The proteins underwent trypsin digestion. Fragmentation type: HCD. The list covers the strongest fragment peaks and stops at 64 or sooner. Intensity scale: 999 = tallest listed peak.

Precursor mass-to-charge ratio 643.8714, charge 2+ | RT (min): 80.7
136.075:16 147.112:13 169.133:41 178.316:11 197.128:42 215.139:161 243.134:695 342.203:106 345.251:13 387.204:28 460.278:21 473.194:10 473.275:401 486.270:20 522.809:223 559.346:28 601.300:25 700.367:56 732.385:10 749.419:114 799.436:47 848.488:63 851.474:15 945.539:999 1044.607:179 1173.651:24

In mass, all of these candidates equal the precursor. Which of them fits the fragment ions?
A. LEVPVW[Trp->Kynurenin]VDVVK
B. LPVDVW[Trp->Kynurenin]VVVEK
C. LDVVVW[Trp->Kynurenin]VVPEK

Candidate A. Ion matches (b and y): 13 for A, 2 for B and 2 for C.

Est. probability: 0.90
Peak assignments:
- y1, 147.112
- y3, 345.251
- y4, 460.278
- y5, 559.346
- y6, 749.419
- y7, 848.488
- y8, 945.539
- y8^2, 473.275
- y9, 1044.607
- y9^2, 522.809
- y10, 1173.651
- b2, 243.134
- b3, 342.203
- a2, 215.139
- internal-VP-CO, 169.133
- internal-VP, 197.128
- internal-PVW[Trp->Kynurenin], 387.204
- internal-VPVW[Trp->Kynurenin], 486.270
- internal-PVW[Trp->Kynurenin]VD, 601.300
- internal-PVW[Trp->Kynurenin]VDV, 700.367